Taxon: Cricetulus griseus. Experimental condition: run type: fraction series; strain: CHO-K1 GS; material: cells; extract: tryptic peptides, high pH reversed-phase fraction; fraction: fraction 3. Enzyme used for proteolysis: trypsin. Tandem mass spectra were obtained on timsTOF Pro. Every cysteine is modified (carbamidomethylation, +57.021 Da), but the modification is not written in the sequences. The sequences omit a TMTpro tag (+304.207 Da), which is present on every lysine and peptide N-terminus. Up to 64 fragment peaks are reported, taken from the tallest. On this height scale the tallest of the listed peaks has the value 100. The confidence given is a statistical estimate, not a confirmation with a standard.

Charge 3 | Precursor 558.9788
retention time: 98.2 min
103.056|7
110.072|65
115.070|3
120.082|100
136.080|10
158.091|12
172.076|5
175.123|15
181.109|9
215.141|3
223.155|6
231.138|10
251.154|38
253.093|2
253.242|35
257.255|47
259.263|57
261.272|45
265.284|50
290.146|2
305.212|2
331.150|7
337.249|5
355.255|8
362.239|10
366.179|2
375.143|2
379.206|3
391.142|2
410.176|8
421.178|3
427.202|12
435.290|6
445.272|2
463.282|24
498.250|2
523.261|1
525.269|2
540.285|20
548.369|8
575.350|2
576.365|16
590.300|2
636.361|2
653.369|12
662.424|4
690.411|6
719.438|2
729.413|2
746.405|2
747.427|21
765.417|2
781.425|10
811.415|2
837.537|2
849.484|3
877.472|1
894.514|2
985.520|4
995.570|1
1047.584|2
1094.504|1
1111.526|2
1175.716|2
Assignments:
imm. H 110.072
imm. F 120.082
y1-17 158.091
HD internal 253.093
y2 290.146
intact tag 305.212
b1 362.239
y3-17 410.176
y3 427.202
a2 435.290
b2-18 445.272
b2 463.282
y4-17 523.261
y4 540.285
a3 548.369
b3 576.365
y5 653.369
b4 690.411
a5 719.438
b5-18 729.413
b5 747.427
y6 781.425
b6-17 877.472
b6 894.514
y8 985.520
Interpretation: GTLNGFQILHDR (99%)
Mods: only the fixed ones | Elemental formula: C68[13C]7H120N20[15N]2O21 | Mass error: -1.7 ppm | Bond coverage: 10 of 11 | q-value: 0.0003 | Precursor neutral mass: 1673.915 Da | Order not shown by the fragments: D11-R12